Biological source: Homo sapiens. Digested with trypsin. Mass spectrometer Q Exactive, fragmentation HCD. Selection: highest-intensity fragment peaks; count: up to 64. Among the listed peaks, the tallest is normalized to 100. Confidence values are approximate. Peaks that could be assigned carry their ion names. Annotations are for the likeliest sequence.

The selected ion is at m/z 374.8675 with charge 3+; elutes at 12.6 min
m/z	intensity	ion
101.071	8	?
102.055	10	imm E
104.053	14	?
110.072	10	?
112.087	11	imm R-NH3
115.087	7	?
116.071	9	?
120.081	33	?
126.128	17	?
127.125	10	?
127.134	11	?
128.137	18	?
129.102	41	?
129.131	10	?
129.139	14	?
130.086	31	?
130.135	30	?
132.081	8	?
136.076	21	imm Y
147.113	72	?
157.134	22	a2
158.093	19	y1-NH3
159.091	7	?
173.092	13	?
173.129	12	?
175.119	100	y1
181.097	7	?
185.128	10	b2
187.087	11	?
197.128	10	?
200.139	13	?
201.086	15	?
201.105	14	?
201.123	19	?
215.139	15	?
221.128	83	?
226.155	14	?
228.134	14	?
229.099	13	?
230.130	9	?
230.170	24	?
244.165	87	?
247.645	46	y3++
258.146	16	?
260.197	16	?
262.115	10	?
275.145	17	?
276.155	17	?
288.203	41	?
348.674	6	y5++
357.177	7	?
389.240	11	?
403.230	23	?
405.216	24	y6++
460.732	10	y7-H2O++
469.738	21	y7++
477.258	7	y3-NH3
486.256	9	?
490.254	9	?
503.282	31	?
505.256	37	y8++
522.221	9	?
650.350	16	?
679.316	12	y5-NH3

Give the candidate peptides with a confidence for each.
{"LAELSDYRR": "very strong, 99%"}